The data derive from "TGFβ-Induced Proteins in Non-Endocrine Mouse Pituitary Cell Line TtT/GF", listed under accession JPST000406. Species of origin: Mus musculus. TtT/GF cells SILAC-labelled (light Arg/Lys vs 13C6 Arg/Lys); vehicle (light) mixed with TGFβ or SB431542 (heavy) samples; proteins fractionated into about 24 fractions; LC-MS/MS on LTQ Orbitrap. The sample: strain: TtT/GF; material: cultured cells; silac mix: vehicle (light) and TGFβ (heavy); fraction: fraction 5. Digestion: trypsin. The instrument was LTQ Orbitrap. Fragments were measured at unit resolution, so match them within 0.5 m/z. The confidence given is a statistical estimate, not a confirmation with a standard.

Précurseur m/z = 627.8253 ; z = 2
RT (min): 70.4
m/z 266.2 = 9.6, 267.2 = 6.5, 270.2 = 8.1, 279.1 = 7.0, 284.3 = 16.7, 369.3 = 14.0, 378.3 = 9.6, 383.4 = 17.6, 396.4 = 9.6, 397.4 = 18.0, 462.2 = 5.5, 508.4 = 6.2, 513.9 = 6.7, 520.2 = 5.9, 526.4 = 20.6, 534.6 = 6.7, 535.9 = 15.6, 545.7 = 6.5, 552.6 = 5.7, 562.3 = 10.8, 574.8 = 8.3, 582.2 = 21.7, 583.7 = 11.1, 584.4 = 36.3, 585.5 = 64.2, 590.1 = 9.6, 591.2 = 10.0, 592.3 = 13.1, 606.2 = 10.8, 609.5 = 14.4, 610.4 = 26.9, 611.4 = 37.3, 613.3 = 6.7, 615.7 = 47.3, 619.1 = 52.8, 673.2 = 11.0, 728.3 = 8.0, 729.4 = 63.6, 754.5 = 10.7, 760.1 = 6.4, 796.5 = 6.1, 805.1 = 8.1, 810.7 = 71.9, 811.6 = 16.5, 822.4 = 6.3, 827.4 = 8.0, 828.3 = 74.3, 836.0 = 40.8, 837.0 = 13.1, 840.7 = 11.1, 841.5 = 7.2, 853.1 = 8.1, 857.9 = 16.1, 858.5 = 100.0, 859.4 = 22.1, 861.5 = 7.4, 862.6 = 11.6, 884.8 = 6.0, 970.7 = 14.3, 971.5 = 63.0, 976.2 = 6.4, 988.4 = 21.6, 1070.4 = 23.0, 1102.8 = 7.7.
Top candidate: SPVIEFWENK[+6.0201]
Confidence: 99%
Alternatives: n/a
Mods: a heavy SILAC label on K10
Formula: C53[13C]6H85N13O17
Calculated monoisotopic mass: 1253.6388 Da
Precursor error: -2.2 ppm
Backbone bonds with an ion: 8 of 9
From protein: Sodium- and chloride-dependent creatine transporter 1 (Slc6a8, Q8VBW1)
Position in protein: 208-217
Order taken from the database: N9-K10
Fragment ions:
m/z 266.2 = 9.6 [b3-H2O], 267.2 = 6.5 [unknown], 270.2 = 8.1 [unknown], 279.1 = 7.0 [unknown], 284.3 = 16.7 [b3], 369.3 = 14.0 [a4], 378.3 = 9.6 [y3-H2O], 383.4 = 17.6 [unknown], 396.4 = 9.6 [y3], 397.4 = 18.0 [b4], 462.2 = 5.5 [unknown], 508.4 = 6.2 [b5-H2O], 513.9 = 6.7 [unknown], 520.2 = 5.9 [unknown], 526.4 = 20.6 [b5], 534.6 = 6.7 [unknown], 535.9 = 15.6 [y8^2], 545.7 = 6.5 [unknown], 552.6 = 5.7 [unknown], 562.3 = 10.8 [unknown], 574.8 = 8.3 [unknown], 582.2 = 21.7 [y4], 583.7 = 11.1 [unknown], 584.4 = 36.3 [y9^2], 585.5 = 64.2 [unknown], 590.1 = 9.6 [unknown], 591.2 = 10.0 [unknown], 592.3 = 13.1 [unknown], 606.2 = 10.8 [unknown], 609.5 = 14.4 [unknown], 610.4 = 26.9 [unknown], 611.4 = 37.3 [unknown], 613.3 = 6.7 [unknown], 615.7 = 47.3 [unknown], 619.1 = 52.8 [parent-H2O^2], 673.2 = 11.0 [unknown], 728.3 = 8.0 [unknown], 729.4 = 63.6 [y5], 754.5 = 10.7 [unknown], 760.1 = 6.4 [unknown], 796.5 = 6.1 [unknown], 805.1 = 8.1 [unknown], 810.7 = 71.9 [unknown], 811.6 = 16.5 [unknown], 822.4 = 6.3 [unknown], 827.4 = 8.0 [unknown], 828.3 = 74.3 [unknown], 836.0 = 40.8 [unknown], 837.0 = 13.1 [unknown], 840.7 = 11.1 [unknown], 841.5 = 7.2 [unknown], 853.1 = 8.1 [unknown], 857.9 = 16.1 [unknown], 858.5 = 100.0 [y6], 859.4 = 22.1 [unknown], 861.5 = 7.4 [unknown], 862.6 = 11.6 [unknown], 884.8 = 6.0 [unknown], 970.7 = 14.3 [unknown], 971.5 = 63.0 [y7], 976.2 = 6.4 [unknown], 988.4 = 21.6 [b8], 1070.4 = 23.0 [unknown], 1102.8 = 7.7 [unknown].